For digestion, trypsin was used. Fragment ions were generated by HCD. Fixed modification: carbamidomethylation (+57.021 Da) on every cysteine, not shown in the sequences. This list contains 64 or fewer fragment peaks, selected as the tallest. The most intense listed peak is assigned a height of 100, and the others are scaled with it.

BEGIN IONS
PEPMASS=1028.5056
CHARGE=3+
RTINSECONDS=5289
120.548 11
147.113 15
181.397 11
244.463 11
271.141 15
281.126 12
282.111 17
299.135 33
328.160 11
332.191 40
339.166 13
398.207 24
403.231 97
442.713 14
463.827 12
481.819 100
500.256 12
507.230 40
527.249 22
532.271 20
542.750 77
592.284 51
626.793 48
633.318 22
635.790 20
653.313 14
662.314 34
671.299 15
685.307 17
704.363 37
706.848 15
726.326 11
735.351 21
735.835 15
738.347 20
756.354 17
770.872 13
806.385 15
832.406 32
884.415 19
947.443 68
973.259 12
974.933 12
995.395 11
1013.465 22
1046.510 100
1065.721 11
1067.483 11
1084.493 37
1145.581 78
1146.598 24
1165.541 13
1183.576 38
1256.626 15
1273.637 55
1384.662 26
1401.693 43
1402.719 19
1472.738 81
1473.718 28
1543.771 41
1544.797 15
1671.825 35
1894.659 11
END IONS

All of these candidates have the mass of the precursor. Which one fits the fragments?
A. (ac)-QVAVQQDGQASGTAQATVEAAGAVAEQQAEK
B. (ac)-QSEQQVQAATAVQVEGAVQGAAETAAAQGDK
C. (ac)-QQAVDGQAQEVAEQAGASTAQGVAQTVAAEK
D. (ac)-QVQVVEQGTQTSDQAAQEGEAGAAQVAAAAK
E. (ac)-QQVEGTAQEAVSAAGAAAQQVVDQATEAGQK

E

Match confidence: 99%
Ion assignments: 1046.510 -> y10, 403.231 -> y4, 1472.738 -> y14, 1145.581 -> y11, 947.443 -> y9, 1273.637 -> y12, 1401.693 -> y13, 1543.771 -> y15, 332.191 -> y3, 1183.576 -> b11, 1084.493 -> b10, 704.363 -> y7, 1671.825 -> y17, 299.135 -> b2, 832.406 -> y8, 1384.662 -> y13-NH3, 398.207 -> b3, 527.249 -> b4, 1013.465 -> b9, 633.318 -> y6, 738.347 -> b7-H2O, 532.271 -> y5, 884.415 -> b8, 756.354 -> b7, 282.111 -> b2-NH3, 685.307 -> b6, 1256.626 -> y12-NH3, 147.113 -> y1, 271.141 -> a2, 1165.541 -> b11-H2O, 281.126 -> b2-H2O, 1067.483 -> b10-NH3, 328.160 -> internal AQQ